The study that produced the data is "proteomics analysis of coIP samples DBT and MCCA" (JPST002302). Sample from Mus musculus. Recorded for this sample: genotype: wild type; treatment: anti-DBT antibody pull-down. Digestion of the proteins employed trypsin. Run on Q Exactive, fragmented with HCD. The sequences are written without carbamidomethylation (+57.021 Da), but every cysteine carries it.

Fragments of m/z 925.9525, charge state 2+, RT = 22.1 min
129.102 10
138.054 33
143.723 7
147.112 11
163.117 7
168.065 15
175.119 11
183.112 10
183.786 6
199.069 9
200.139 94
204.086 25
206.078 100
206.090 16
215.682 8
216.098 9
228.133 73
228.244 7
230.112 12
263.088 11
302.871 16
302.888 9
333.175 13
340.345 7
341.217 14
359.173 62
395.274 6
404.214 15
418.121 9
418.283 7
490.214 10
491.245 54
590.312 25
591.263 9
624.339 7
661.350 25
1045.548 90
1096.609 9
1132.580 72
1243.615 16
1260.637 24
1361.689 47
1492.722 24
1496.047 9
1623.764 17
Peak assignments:
| m/z | ion |
|---|---|
| 147.112 | y1 +K |
| 333.175 | y3 +GE |
| 404.214 | y4 +A |
| 491.245 | y5 +S |
| 590.312 | y6 +V |
| 661.350 | y7 +A |
| 1045.548 | y11 |
| 1132.580 | y12 +S |
| 1260.637 | y13 +Q |
| 1361.689 | y14 +T |
| 1492.722 | y15 +M |
| 1623.764 | y16 +M |
| 228.133 | b2 +NI |
| 359.173 | b3 +M |
| 490.214 | b4 +M |
| 591.263 | b5 +T |
| 129.102 | y1-H2O |
| 1243.615 | y13-NH3 |
| 200.139 | a2 |
| 216.098 | internal-QS |
| 230.112 | internal-TQ |
| 263.088 | internal-MM |
Match: NIMMTQSPSSLAVSAGEK, 99%
Modified residues: none
Formula: C76H131N21O28S2
Organism: Mus musculus
Observed mass: 1849.890 Da
Order not shown by the fragments: N1-I2, P8-L11, G16-E17